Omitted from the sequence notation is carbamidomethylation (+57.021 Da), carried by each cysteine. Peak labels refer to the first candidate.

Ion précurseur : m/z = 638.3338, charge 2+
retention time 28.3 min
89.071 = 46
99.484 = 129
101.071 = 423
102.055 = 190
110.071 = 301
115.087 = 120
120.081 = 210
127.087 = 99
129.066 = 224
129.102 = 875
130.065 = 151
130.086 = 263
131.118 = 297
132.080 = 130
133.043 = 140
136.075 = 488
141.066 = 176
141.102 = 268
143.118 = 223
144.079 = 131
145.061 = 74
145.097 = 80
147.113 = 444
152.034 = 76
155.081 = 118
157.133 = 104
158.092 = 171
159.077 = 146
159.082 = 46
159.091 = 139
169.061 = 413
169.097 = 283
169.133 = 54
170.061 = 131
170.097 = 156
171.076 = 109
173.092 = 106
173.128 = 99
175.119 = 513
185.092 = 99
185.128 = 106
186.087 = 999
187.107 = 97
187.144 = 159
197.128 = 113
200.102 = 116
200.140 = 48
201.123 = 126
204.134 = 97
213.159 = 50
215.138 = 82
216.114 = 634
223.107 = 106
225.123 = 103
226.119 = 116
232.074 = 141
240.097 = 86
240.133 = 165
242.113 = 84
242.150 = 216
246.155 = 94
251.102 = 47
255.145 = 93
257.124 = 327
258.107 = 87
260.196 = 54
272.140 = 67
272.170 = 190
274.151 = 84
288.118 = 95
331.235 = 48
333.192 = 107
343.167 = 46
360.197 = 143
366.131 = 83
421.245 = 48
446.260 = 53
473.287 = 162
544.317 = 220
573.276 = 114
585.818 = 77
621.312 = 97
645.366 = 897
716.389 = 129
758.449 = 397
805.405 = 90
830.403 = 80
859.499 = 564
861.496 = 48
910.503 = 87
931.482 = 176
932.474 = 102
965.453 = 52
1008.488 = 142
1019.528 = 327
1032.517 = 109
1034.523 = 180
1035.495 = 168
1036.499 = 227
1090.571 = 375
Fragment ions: imm. Q 101.07, imm. C(cam) 133.04, a2 158.09, b2-NH3 169.06, y1 175.12, b2 186.09, b3-NH3 240.10, y2 246.16, b3 257.12, y3 360.20, y8-H2O^2 421.25, y4 473.29, y5 544.32, y6 645.37, y7 758.45, y8 859.50, y9 1019.53, y10 1090.57
Peptide call: GQACTITALNAR [0.90]
Molecular formula: C51H90N18O18S
Intensity explained: 34%
Bond coverage: 10 of 11
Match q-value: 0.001
Taxon: Phaeodactylum tricornutum
Stretches of unproven order: G1-Q2

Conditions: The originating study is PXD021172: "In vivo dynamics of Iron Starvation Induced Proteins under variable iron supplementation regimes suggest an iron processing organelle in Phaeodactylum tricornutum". This sample is of Phaeodactylum tricornutum origin. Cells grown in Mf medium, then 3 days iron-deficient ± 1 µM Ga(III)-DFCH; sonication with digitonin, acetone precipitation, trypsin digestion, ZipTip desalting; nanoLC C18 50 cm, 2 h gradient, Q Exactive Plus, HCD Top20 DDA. The protease here was trypsin. Acquired on Q Exactive Plus.